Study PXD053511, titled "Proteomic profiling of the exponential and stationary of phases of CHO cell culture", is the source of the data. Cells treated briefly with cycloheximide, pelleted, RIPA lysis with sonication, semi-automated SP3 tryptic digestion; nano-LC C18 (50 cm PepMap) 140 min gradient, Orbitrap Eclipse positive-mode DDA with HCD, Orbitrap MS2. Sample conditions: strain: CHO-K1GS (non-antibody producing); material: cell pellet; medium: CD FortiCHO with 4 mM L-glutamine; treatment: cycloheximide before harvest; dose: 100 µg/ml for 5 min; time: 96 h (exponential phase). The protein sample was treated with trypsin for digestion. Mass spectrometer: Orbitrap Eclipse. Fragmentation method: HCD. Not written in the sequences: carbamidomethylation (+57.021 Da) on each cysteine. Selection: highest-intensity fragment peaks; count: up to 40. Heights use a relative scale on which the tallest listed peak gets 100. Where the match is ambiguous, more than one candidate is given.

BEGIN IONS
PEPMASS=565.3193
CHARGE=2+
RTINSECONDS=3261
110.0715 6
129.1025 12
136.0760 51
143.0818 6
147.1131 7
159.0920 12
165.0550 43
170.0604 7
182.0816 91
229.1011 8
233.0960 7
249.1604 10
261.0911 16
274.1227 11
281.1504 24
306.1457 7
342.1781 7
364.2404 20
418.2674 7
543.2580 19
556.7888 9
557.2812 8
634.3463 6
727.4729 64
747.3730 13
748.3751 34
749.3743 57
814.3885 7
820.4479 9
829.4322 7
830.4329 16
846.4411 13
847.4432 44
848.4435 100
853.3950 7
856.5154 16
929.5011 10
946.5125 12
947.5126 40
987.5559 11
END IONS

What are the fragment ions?
147.1131 (y1 +K) | 418.2674 (y4 +ISA) | 727.4729 (y7 +PIV) | 364.2404 (y7++) | 856.5154 (y8 +E) | 987.5559 (y9 +M) | 143.0818 (b2 +AA) | 274.1227 (b3 +M) | 129.1025 (y1-H2O)

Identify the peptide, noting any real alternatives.
AAMEPIVISAK [99%]